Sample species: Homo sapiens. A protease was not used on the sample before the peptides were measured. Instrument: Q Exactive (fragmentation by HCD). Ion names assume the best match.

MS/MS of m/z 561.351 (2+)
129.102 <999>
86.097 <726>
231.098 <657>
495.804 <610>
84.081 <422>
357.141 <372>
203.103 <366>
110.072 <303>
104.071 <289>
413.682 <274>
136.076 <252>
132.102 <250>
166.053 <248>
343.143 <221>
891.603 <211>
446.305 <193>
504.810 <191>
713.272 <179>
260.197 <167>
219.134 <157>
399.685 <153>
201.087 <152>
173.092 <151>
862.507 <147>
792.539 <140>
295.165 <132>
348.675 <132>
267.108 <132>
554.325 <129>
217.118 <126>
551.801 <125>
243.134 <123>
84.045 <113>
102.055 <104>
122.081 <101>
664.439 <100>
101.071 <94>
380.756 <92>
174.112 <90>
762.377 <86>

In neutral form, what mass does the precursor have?
1120.687 Da, the result of (m/z minus 1.00728) times 2.

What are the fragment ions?
84.045 [imm(E-H2O)] | 84.081 [imm(K-NH3)] | 86.097 [imm(L/I)] | 102.055 [imm(E)] | 132.102 [y1+] | 136.076 [imm(Y)] | 203.103 [a2+] | 231.098 [b2+] | 260.197 [y2+] | 446.305 [y7++] | 495.804 [b8++] | 664.439 [y5+] | 792.539 [y6+] | 862.507 [b7+] | 891.603 [y7+]

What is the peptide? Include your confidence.
TEVKKIYKL (confidence 0.99)

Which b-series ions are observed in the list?
b2, b7 and b8.